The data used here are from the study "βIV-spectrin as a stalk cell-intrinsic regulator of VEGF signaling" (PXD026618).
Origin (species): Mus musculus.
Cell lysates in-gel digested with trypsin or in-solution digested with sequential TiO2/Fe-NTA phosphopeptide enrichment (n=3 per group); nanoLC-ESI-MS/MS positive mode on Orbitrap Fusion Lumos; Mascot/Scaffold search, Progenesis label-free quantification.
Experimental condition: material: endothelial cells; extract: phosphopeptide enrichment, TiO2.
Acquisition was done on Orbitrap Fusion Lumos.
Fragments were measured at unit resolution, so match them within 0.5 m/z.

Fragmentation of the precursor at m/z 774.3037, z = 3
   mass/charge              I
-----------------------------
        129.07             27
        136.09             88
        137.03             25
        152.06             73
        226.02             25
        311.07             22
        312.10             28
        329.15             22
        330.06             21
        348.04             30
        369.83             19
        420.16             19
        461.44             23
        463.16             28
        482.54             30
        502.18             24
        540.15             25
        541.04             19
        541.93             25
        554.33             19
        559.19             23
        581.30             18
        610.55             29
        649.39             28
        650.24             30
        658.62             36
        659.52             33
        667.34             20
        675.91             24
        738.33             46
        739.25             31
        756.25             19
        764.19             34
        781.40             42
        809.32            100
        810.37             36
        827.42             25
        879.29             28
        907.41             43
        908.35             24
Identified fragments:
y1-H2O: 129.07
b3-H2O: 311.07
b3-NH3: 312.10
b3: 329.15
y3: 348.04
y4: 463.16
b5: 540.15
y10^2: 559.19
y6: 649.39
y12-H3PO4^2: 650.24
b7-H2O: 738.33
b7: 756.25
y7: 764.19
b8-H2O: 809.32
b8-H2O 13C: 810.37
b8: 827.42
Ranked matches:
- TARPNSEAPLS(ph)GS(ph)EDADDSNK (prob. 50%)
- TARPNS(ph)EAPLS(ph)GSEDADDSNK (prob. 25%)
- TARPNS(ph)EAPLSGS(ph)EDADDSNK (prob. 25%)
The fragments leave the site open.
From protein: Eukaryotic translation initiation factor 5B (Eif5b, Q05D44)
Taxon: Mus musculus